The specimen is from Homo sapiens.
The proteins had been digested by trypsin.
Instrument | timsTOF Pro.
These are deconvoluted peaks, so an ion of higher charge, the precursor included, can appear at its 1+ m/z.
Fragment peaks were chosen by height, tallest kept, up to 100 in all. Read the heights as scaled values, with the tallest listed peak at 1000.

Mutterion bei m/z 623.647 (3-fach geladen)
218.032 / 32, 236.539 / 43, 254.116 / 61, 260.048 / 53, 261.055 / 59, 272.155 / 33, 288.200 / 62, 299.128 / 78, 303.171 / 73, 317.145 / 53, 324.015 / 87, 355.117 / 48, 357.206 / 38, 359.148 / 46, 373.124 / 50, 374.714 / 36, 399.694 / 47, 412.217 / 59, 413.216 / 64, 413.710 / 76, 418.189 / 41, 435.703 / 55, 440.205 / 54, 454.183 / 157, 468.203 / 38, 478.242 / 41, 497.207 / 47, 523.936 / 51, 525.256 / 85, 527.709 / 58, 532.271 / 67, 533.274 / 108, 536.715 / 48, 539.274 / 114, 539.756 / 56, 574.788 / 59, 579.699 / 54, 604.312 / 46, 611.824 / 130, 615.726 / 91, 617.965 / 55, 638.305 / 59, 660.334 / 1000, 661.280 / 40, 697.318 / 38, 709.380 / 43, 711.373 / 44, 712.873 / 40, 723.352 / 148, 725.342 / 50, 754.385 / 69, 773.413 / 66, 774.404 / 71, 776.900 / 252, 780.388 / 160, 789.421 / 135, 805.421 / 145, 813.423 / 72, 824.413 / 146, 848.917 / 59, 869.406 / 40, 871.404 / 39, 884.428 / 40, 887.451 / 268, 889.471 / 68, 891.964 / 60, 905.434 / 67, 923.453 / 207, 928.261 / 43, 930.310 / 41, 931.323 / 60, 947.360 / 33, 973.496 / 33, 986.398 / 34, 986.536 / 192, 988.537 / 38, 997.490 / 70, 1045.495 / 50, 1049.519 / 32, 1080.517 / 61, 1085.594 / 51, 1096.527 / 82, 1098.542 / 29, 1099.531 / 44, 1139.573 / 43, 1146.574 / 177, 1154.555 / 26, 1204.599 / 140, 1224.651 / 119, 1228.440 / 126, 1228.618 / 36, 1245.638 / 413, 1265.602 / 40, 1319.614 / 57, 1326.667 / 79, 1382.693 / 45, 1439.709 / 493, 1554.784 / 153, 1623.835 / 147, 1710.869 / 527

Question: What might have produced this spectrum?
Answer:
* SASAIGC(+57.02)HVVNIGAEDLR: confident

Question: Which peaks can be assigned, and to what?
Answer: y2 = 288.200, y4 = 532.271, y6 = 660.334, y7 = 773.413, y8 = 887.451, y9 = 986.536, y10 = 1085.594, y11++ = 611.824, y12 = 1382.693, y13 = 1439.709, y14++ = 776.900, y15 = 1623.835, y16 = 1710.869, b4 = 317.145, b11 = 1096.527, b5-H2O = 412.217, b11-H2O++ = 539.756, b15-NH3++ = 725.342, precursor-NH3+++ = 617.965, internal GC(+57.02)H = 355.117, internal IGC(+57.02)H = 468.203

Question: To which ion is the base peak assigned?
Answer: m/z 660.334 represents y6, namely the last 6 residues (GAEDLR), charge 1+.